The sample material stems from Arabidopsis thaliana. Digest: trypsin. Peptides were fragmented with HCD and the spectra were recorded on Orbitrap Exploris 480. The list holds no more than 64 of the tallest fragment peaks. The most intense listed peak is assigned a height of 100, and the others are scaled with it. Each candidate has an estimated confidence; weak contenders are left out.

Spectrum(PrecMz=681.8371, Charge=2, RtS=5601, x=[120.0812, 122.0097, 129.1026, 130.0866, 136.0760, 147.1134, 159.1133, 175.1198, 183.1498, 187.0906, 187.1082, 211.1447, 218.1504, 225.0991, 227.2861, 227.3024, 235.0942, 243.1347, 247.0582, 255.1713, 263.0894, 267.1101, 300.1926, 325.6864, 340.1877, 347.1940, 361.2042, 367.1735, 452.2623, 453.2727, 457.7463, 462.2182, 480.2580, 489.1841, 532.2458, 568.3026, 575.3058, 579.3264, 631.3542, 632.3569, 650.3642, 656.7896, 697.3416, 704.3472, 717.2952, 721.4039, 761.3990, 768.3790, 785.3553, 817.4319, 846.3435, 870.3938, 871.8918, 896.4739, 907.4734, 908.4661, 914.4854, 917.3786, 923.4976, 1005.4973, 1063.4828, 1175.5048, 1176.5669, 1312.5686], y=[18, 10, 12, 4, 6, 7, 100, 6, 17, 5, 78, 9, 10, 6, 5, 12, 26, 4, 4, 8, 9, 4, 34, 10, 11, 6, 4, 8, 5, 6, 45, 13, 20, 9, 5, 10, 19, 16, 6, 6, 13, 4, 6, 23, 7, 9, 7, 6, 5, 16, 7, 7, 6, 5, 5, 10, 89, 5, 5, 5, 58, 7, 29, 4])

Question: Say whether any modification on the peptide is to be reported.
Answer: Yes, list methylthio (MMTS) blocking on C4.

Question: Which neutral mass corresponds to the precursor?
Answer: Computed: 1361.660 Da. Method: (m/z − 1.00728) × 2.

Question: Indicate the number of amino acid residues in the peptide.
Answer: A total of 12 residues.

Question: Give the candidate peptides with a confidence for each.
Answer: SVIC(+45.99)PLELDEAK
Reliability: firm

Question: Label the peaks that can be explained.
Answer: 129.1026: y1-H2O, 130.0866: y1-NH3, 147.1134: y1, 159.1133: a2, 183.1498: internal PL-CO, 187.1082: b2, 211.1447: internal PL, 218.1504: y2, 235.0942: internal IC(+45.99)-CO, 243.1347: internal LE, 247.0582: internal C(+45.99)P, 263.0894: internal IC(+45.99), 300.1926: b3, 340.1877: internal PLE, 347.1940: y3, 453.2727: internal PLEL, 457.7463: y8++, 462.2182: y4, 489.1841: internal C(+45.99)PLE, 532.2458: y9++, 568.3026: internal PLELD, 575.3058: y5, 697.3416: internal PLELDE, 704.3472: y6, 817.4319: y7, 896.4739: y8-H2O, 914.4854: y8, 1063.4828: y9, 1176.5669: y10

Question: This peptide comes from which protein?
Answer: Transmembrane 9 superfamily member 1 (TMN1, Q940G0), residues 100 to 111; the same sequence is also encoded elsewhere (other genes: 1).

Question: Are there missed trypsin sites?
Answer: No missed cleavages.